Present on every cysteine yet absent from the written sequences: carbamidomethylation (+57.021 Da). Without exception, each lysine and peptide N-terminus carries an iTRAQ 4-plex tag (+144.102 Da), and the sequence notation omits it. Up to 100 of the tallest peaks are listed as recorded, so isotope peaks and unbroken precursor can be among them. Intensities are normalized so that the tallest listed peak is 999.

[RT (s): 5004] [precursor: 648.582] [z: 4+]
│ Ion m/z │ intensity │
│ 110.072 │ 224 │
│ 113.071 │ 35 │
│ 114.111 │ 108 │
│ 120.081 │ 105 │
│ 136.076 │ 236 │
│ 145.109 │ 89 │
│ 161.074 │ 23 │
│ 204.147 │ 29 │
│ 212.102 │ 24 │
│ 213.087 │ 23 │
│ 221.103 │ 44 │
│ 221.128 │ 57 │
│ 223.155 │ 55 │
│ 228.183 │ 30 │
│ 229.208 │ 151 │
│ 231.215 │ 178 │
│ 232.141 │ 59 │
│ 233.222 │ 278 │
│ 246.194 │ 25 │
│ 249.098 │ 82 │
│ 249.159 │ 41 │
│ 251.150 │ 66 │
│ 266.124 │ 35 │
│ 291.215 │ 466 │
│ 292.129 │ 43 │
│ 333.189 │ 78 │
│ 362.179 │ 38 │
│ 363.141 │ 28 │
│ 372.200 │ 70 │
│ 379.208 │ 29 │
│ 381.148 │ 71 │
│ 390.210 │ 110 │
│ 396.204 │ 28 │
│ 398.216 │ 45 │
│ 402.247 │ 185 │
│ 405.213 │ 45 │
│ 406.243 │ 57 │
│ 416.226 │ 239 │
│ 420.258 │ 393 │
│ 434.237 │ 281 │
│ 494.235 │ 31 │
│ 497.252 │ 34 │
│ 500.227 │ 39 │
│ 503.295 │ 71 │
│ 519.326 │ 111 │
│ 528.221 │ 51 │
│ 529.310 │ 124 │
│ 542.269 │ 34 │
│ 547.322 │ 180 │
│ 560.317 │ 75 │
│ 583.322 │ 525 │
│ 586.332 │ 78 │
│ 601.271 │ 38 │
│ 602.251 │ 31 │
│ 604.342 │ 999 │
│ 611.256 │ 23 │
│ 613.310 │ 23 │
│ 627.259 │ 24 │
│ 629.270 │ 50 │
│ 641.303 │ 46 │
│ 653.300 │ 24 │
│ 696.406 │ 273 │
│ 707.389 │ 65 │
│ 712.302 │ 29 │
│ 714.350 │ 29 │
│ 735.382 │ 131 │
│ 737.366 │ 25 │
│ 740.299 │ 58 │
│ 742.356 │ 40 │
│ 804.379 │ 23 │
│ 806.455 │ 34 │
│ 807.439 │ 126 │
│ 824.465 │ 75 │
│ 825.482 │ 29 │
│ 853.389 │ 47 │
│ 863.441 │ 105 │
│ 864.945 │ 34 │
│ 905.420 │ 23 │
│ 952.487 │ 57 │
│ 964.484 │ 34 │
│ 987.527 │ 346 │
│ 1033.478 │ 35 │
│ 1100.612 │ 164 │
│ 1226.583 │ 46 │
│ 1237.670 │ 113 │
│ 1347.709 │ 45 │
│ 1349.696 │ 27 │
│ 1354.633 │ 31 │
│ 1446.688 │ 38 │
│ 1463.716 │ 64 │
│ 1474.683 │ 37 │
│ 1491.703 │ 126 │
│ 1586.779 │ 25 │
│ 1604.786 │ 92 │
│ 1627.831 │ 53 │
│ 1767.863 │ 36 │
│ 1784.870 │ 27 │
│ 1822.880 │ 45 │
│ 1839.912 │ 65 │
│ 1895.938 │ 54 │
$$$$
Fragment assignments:
291.215 y1
420.258 y2
583.322 y3
696.406 y4
824.465 y5
987.527 y6
1100.612 y7
1237.670 y8
1627.831 y11
864.945 y12 2+
232.141 b1
333.189 b2
434.237 b3
547.322 b4
604.342 b5
735.382 b6
863.441 b7
964.484 b8
1226.583 b10
1354.633 b11
1491.703 b12
1604.786 b13
1767.863 b14
402.247 y2-H2O
806.455 y5-H2O
807.439 y5-NH3
1347.709 y9-H2O
1839.912 y13-NH3
416.226 b3-H2O
529.310 b4-H2O
586.332 b5-H2O
1474.683 b12-NH3
1586.779 b13-H2O
204.147 a1
406.243 a3
519.326 a4
707.389 a6
1463.716 a12
223.155 int(HL-CO)
251.150 int(HL)
266.124 int(QH)
292.129 int(YQ)
379.208 int(QHL)
405.213 int(LYQ)
494.235 int(DQHL)
528.221 int(FDQH)
542.269 int(QHLY)
110.072 H immonium
120.081 F immonium
136.076 Y immonium
145.109 whole tag
114.111 tag reporter
Assignment: STTLGMQTFDQHLYQLYEK
Conf.: firm
Elemental formula: C111[13C]6H179N27[15N]2O35S
Measured neutral mass: 2590.299 Da

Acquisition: The biological source of the sample is Neisseria gonorrhoeae. Sample details: material: cells; medium: GC agar; time: 20 h growth; extract: whole-cell lysate, tryptic peptides; itraq channels: reference strain ATCC 49226 (114) and three cephalosporin-resistant clinical isolates (115, 116, 117). enzyme=trypsin. Spectra were acquired on Q Exactive.